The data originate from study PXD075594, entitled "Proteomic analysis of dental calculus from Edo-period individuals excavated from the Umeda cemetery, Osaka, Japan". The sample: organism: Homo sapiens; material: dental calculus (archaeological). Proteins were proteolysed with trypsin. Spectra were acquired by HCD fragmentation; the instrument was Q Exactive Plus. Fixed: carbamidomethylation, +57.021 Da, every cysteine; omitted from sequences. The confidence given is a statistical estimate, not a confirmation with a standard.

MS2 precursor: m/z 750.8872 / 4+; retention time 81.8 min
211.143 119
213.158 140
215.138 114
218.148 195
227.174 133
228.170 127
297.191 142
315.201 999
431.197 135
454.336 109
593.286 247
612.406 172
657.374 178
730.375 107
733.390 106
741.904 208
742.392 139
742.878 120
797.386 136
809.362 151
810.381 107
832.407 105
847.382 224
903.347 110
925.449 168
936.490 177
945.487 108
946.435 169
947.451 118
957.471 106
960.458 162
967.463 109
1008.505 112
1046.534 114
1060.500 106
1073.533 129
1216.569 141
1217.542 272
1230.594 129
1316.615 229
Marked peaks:
| m/z | ion |
|---|---|
| 218.15 | y2 |
| 315.20 | y3 |
| 593.29 | y5 |
| 809.36 | y7 |
| 946.44 | y8 |
| 1217.54 | y11 |
| 1316.62 | y12 |
| 832.41 | y15 2+ |
| 925.45 | y17 2+ |
| 1230.59 | y23 2+ |
| 228.17 | b2 |
| 454.34 | b4 |
| 612.41 | b6 |
| 297.19 | y3-H2O |
| 211.14 | b2-NH3 |
| 213.16 | internal VI |
| 227.17 | internal II |
Match: KVIISAPAKNEDATFVVGVN[Deamidated]HTDYDPAK (probable, 85%)
PTMs: deamidation on N20; Calculated monoisotopic mass: 2999.5240 Da; Matched intensity: 54%; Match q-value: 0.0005; Measured neutral mass: 2999.520 Da; Residues whose order the peaks leave open: K1-V2, P7-E11, D12-A13, T14-V16, G18-N20, T22-D23, Y24-D25, A27-K28